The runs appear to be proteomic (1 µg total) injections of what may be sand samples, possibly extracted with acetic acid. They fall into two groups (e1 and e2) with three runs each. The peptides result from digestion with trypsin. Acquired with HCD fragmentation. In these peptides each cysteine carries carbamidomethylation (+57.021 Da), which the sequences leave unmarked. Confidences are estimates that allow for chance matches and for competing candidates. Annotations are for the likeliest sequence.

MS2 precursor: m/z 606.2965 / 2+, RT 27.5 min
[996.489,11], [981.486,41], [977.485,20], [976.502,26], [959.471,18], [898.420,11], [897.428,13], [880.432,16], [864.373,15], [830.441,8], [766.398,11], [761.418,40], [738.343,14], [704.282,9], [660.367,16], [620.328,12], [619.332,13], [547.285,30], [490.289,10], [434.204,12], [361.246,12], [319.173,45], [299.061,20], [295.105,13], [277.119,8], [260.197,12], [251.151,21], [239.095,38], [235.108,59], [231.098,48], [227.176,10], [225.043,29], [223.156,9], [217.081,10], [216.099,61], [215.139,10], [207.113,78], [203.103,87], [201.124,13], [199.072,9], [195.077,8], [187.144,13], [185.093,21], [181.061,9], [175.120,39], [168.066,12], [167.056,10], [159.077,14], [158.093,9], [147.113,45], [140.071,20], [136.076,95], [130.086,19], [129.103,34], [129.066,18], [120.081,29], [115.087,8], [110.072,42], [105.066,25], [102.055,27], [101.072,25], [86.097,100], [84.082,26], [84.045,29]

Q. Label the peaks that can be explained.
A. {"147.11": "y1", "260.20": "y2", "361.25": "y3", "490.29": "y4", "619.33": "y5", "766.40": "y6", "880.43": "y7", "981.49": "y8", "231.10": "b2", "129.10": "y1-H2O", "130.09": "y1-NH3", "704.28": "b6-H2O", "203.10": "a2", "84.05": "imm. E-H2O", "84.08": "imm. K-NH3", "86.10": "imm. L/I", "102.06": "imm. E", "120.08": "imm. F"}

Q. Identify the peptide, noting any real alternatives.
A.
#1 TETNFEETIK (confident, 99%)

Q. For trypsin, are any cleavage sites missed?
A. There are none.